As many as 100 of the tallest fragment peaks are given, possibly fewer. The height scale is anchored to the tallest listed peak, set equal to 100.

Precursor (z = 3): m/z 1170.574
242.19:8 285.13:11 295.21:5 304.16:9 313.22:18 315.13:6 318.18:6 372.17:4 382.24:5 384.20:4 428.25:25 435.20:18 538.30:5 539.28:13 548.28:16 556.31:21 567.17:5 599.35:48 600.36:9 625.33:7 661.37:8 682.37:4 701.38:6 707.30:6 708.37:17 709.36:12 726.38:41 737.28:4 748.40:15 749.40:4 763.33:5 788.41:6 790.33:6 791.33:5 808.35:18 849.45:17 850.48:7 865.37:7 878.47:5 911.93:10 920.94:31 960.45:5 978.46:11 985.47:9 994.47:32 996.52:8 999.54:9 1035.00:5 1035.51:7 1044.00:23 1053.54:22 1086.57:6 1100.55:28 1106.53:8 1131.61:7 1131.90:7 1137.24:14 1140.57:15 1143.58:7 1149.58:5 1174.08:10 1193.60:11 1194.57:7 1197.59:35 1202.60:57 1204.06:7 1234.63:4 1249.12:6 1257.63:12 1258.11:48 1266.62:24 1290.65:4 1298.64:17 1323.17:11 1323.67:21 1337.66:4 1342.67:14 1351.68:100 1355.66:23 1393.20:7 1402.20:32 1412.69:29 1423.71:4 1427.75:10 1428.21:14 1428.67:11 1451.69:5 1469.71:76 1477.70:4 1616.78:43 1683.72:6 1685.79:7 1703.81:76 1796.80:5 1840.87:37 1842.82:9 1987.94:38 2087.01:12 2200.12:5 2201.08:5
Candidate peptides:
  KLADQC(triox)TGLQGFLVFHSFGGGTGSGFTSLLMER: 90%
PTMs: trioxidation on C6
Elemental formula: C154H237N41O49S2
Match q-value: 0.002
Measured neutral mass: 3508.700 Da
Marked peaks: 304.16 y2 | 435.20 y3 | 548.28 y4 | 661.37 y5 | 748.40 y6 | 849.45 y7 | 996.52 y8 | 1053.54 y9 | 1140.57 y10 | 1197.59 y11 | 1298.64 y12 | 1355.66 y13 | 1412.69 y14 | 1469.71 y15 | 1616.78 y16 | 1703.81 y17 | 1840.87 y18 | 920.94 y18²⁺ | 1987.94 y19 | 994.47 y19²⁺ | 2087.01 y20 | 1044.00 y20²⁺ | 1100.55 y21²⁺ | 1174.08 y22²⁺ | 1202.60 y23²⁺ | 1266.62 y24²⁺ | 1323.17 y25²⁺ | 1351.68 y26²⁺ | 1402.20 y27²⁺ | 1477.70 y28²⁺ | 242.19 b2 | 313.22 b3 | 428.25 b4 | 556.31 b5 | 707.30 b6 | 808.35 b7 | 865.37 b8 | 978.46 b9 | 1106.53 b10 | 1423.71 b13 | 1337.66 y13-H2O | 1451.69 y15-H2O | 1685.79 y17-H2O | 911.93 y18-H2O²⁺ | 985.47 y19-H2O²⁺ | 1035.00 y20-H2O²⁺ | 1193.60 y23-H2O²⁺ | 1257.63 y24-H2O²⁺ | 1258.11 y24-NH3²⁺ | 1342.67 y26-H2O²⁺ | 1393.20 y27-H2O²⁺ | 295.21 b3-H2O | 538.30 b5-H2O | 539.28 b5-NH3 | 790.33 b7-H2O | 791.33 b7-NH3 | 960.45 b9-H2O | 285.13 internal FH | 315.13 internal ADQ | 318.18 internal GFL | 372.17 internal FHS | 384.20 internal VFH | 1035.51 y20-H2O²⁺ 13C | 1323.67 y25²⁺ 13C

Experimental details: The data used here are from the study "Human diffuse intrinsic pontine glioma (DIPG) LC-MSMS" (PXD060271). Organism of origin: Homo sapiens. Protease used: trypsin. Fragmentation: HCD; instrument: Q Exactive HF.